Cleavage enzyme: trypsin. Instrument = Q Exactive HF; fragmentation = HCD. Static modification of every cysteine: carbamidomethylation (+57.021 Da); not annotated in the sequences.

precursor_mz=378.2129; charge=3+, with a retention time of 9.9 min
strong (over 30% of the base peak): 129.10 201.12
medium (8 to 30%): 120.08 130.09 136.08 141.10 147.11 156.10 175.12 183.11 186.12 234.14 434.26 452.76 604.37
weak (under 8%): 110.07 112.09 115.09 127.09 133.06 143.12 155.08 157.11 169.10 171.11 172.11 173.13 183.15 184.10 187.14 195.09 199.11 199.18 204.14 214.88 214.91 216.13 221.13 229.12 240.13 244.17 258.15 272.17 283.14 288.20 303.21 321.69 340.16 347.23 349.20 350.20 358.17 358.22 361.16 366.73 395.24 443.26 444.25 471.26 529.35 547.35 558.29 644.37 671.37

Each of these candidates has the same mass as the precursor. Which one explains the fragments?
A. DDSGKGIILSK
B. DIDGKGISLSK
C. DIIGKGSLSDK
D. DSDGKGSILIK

It is B, DIDGKGISLSK. Matched b and y fragment ions: 3 for A, 10 for B, 4 for C and 2 for D.

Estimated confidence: 99%
Ions assigned: a2+ = 201.12, y1-H2O+ = 129.10, y6+ = 604.37, y2+ = 234.14, y1+ = 147.11, y1-NH3+ = 130.09, y4+ = 434.26, y9++ = 452.76, int GK = 186.12, y8++ = 395.24, b2+ = 229.12, y2-H2O+ = 216.13, int GIS = 258.15, y3+ = 347.23, int GI = 171.11, int GI-CO = 143.12, y7++ = 366.73, int GIS-H2O = 240.13, y5+ = 547.35, y7-NH3++ = 358.22